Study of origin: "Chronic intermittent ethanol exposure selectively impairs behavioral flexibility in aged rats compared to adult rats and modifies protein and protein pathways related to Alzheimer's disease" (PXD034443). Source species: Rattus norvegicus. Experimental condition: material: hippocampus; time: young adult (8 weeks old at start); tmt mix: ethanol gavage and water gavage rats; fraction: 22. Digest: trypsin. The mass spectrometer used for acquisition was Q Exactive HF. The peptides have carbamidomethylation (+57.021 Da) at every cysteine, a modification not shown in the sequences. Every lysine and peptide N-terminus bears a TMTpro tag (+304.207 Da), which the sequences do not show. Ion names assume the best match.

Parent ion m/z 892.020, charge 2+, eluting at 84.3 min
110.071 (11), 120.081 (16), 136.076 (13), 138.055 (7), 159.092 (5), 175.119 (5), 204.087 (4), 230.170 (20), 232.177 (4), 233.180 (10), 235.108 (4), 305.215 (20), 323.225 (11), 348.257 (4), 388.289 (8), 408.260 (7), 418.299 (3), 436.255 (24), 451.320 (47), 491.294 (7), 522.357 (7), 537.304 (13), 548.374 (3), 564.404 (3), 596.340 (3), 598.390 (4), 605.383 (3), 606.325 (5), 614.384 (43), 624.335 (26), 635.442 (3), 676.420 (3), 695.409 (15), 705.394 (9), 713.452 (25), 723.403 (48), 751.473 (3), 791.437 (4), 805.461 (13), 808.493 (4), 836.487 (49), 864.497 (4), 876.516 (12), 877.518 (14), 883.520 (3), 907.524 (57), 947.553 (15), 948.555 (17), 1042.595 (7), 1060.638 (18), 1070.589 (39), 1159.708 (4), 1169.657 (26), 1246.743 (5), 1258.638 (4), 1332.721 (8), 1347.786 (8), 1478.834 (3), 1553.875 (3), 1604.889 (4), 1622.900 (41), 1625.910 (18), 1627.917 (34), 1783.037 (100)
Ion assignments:
| m/z | ion |
|---|---|
| 451.320 | y(1) +K |
| 614.384 | y(2) +Y |
| 713.452 | y(3) +V |
| 876.516 | y(4) +Y |
| 947.553 | y(5) +A |
| 1060.638 | y(6) +I |
| 1159.708 | y(7) +V |
| 1246.743 | y(8) +S |
| 1347.786 | y(9) +T |
| 436.255 | b(1) +M |
| 537.304 | b(2) +T |
| 624.335 | b(3) +S |
| 723.403 | b(4) +V |
| 836.487 | b(5) +I |
| 907.524 | b(6) +A |
| 1070.589 | b(7) +Y |
| 1169.657 | b(8) +V |
| 1332.721 | b(9) +Y |
| 606.325 | b(3)-H2O |
| 705.394 | b(4)-H2O |
| 408.260 | a(1) |
| 596.340 | a(3) |
| 695.409 | a(4) |
| 808.493 | a(5) |
| 1042.595 | a(7) |
| 1783.037 | precursor |
| 235.108 | int AY |
| 136.076 | imm. Y |
| 305.215 | cleaved tag |
| 948.555 | y(5) iso1 |
Putative peptide: MTSVIAYVYK, secure
PTMs: only the fixed ones
Elemental formula: C71[13C]14H137N13[15N]4O21S
Calculated monoisotopic mass: 1782.0247 Da
Matched intensity: 70%
Bond coverage: 9 of 9
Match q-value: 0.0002
Organism: Rattus norvegicus
Measured neutral mass: 1782.025 Da
Order taken from the database: none